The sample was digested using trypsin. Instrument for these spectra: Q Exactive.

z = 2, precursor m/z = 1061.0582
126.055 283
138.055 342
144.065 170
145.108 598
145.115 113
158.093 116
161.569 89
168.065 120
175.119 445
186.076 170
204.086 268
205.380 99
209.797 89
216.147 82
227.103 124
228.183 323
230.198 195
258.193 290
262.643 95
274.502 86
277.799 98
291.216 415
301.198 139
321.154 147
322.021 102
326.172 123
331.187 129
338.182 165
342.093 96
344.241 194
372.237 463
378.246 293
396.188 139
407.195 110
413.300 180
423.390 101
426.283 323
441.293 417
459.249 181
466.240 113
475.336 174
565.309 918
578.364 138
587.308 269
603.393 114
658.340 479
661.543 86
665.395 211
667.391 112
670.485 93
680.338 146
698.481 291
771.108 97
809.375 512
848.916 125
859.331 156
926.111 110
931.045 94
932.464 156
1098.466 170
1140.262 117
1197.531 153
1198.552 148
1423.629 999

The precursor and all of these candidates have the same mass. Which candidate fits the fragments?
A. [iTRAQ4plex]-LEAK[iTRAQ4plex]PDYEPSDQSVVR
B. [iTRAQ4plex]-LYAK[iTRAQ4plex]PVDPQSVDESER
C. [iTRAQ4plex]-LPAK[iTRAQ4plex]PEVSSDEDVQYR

Answer: C
How many b and y ions match? 3 for A, 3 for B and 13 for C.

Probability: 99%
Assigned peaks:
1423.629 → y12
565.309 → y4
145.108 → cleaved tag
809.375 → y6
175.119 → y1
441.293 → PAK[iTRAQ4plex] internal
426.283 → b3
698.481 → b4
258.193 → b1
230.198 → a1
1098.466 → y9
338.182 → y2
932.464 → y15²⁺
1197.531 → y10
321.154 → y2-NH3
680.338 → y5
326.172 → PEV internal
158.093 → y1-NH3
466.240 → y3
667.391 → PAK[iTRAQ4plex]PE internal
670.485 → a4